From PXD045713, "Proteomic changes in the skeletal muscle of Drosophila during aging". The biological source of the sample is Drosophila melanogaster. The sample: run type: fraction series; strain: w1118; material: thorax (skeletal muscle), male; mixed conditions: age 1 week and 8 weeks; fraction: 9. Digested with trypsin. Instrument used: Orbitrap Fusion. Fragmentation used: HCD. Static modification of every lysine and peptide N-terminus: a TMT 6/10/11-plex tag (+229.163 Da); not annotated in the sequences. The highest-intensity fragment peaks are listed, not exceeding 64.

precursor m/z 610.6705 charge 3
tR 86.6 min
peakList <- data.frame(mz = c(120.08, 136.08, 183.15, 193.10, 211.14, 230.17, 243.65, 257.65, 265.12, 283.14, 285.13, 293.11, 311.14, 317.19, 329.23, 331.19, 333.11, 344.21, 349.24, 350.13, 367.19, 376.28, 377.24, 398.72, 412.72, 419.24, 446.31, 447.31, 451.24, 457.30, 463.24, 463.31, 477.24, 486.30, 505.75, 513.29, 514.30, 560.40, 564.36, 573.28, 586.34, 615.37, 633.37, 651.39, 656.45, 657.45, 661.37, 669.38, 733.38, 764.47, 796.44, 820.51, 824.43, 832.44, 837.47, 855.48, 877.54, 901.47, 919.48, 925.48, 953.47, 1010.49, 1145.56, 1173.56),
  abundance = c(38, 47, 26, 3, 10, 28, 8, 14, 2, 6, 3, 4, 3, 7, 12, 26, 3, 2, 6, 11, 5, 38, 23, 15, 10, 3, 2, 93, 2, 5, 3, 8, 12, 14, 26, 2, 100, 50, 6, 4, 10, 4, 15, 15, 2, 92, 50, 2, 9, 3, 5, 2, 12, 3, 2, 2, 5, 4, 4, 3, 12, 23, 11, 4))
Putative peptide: FHFYEGYPLAK - 99%
Modified residues: only the fixed ones; Elemental formula: C85[13C]8H130N16[15N]2O20; Mass error: -1.2 ppm; Explained intensity: 86%; Cleavages seen: 10 of 10; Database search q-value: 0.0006; Order not shown by the fragments: none
Fragment annotation: 120.08 [F immonium], 136.08 [Y immonium], 183.15 [PL-CO internal], 211.14 [PL internal], 230.17 [whole tag], 257.65 [b2^2+], 265.12 [YE-CO internal], 283.14 [FY-CO internal], 285.13 [HF internal], 293.11 [YE internal], 311.14 [FY internal], 329.23 [y4^2+], 331.19 [b3^2+], 349.24 [a1], 350.13 [YEG internal], 376.28 [y1], 377.24 [b1], 412.72 [b4^2+], 447.31 [y2], 477.24 [b5^2+], 486.30 [a2], 505.75 [b6^2+], 514.30 [b2], 560.40 [y3], 633.37 [a3], 657.45 [y4], 661.37 [b3], 796.44 [a4], 820.51 [y5], 824.43 [b4], 877.54 [y6], 925.48 [a5], 953.47 [b5], 1010.49 [b6], 1145.56 [a7], 1173.56 [b7]
Another precursor seems to contribute: NLEM[Oxidation]VSFLSTSK (3+), giving 457.30 [b2], 463.31 [y2], 564.36 [y3], 586.34 [b3], 651.39 [y4], 733.38 [b4], 764.47 [y5], 832.44 [b5], 919.48 [b6]